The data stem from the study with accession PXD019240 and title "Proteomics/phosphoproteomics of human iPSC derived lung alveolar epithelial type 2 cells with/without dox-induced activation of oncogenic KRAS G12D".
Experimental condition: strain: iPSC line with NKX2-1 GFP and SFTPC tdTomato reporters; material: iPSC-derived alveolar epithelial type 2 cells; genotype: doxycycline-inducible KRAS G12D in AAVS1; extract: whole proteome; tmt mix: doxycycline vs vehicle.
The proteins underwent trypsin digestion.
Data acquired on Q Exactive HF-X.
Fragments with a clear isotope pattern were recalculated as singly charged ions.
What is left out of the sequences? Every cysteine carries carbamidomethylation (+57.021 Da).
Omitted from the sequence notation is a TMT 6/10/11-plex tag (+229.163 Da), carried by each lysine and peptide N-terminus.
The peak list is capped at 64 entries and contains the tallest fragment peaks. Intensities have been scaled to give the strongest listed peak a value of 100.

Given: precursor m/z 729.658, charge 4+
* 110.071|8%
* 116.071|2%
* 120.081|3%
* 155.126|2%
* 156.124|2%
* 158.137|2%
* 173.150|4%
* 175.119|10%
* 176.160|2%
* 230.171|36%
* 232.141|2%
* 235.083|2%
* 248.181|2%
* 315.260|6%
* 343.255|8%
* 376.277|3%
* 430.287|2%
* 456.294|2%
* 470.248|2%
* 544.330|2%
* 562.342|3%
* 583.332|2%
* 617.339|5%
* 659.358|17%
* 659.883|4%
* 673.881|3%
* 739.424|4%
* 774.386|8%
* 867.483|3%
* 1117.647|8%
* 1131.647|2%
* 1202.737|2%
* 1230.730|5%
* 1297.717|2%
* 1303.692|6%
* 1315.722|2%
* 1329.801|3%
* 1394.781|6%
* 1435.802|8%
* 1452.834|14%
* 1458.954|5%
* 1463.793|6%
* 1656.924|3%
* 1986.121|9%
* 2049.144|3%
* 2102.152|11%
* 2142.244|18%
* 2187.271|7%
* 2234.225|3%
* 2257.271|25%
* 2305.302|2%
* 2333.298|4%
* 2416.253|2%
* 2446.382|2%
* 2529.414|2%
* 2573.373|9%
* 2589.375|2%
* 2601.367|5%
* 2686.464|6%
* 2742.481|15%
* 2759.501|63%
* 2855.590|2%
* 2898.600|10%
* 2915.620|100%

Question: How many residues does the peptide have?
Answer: It contains 21 residues.

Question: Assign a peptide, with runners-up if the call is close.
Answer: ISGGN[Deamidated]DKQGFPMKQGVLTHGR - 0.99

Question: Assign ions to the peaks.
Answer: y1 at 175.119 | y2 at 232.141 | y4 at 470.248 | y5 at 583.332 | y7 at 739.424 | y8 at 867.483 | y11 at 1452.834 | y13 at 1656.924 | y15 at 2142.244 | y16 at 2257.271 | y20 at 2573.373 | b1 at 343.255 | b2 at 430.287 | b4 at 544.330 | b5 at 659.358 | b6 at 774.386 | b7 at 1131.647 | b10 at 1463.793 | b13 at 2049.144 | b15 at 2234.225 | b16 at 2333.298 | b17 at 2446.382 | y11-NH3 at 1435.802 | b18-H2O at 2529.414 | a1 at 315.260 | a16 at 2305.302 | p at 2915.620 | imm H at 110.071 | imm F at 120.081 | tag ion at 230.171

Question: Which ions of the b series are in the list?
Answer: b1, b2, b4, b5, b6, b7, b10, b13, b15, b16 and b17.

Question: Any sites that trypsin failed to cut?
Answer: The number of missed sites is 2: after K7 and K13.

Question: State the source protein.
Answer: Small ribosomal subunit protein eS6 (RPS6, P62753), residues 52 to 72.

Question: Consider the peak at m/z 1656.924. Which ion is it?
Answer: m/z 1656.924 is assigned as y13, that is, the last 13 residues (GFPMKQGVLTHGR), charge 1+.